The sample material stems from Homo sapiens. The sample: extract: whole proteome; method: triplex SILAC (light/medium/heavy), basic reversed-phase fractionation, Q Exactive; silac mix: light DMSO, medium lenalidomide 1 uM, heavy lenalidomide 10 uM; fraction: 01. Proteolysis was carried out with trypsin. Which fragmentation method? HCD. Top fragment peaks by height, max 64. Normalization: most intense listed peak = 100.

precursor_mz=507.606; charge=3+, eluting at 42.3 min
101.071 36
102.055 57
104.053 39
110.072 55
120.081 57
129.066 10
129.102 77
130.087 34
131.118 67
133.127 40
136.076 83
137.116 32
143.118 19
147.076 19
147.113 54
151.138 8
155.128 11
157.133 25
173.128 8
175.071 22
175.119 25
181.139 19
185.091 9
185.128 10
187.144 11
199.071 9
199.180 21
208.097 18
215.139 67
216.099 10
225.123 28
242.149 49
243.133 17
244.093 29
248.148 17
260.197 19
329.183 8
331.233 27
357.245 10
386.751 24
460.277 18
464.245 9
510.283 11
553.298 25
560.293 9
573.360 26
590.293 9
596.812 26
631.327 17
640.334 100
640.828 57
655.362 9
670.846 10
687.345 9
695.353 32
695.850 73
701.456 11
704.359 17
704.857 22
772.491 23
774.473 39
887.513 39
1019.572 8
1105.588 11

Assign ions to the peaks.
147.113 [y1 +K], 260.197 [y2 +L], 331.233 [y3 +A], 460.277 [y4 +E], 573.360 [y5 +L], 701.456 [y6 +K], 772.491 [y7 +A], 386.751 [y7²⁺], 887.513 [y8 +D], 1105.588 [y10 +SM], 553.298 [y10²⁺], 596.812 [y11²⁺ +S], 640.334 [y12²⁺ +S], 704.359 [y13²⁺ +Q], 242.149 [b2 +IQ], 329.183 [b3 +S], 129.102 [y1-H2O], 130.087 [y1-NH3], 631.327 [y12-H2O²⁺], 695.353 [y13-H2O²⁺], 695.850 [y13-NH3²⁺], 225.123 [b2-NH3], 101.071 [imm(Q)], 102.055 [imm(E)], 104.053 [imm(M)], 704.857 [y13²⁺ iso1]

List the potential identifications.
  IQSSSMDAKLEALK (confident, 99%)

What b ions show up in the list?
b2 and b3.

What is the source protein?
Engulfment and cell motility protein 1 (ELMO1, Q92556), residues 92 to 105.

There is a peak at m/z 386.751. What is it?
You are looking at y7²⁺ at m/z 386.751, which corresponds to the last 7 residues (AKLEALK), charge 2+.

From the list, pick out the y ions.
y1, y2, y3, y4, y5, y6, y7, y8, y10, y11, y12 and y13.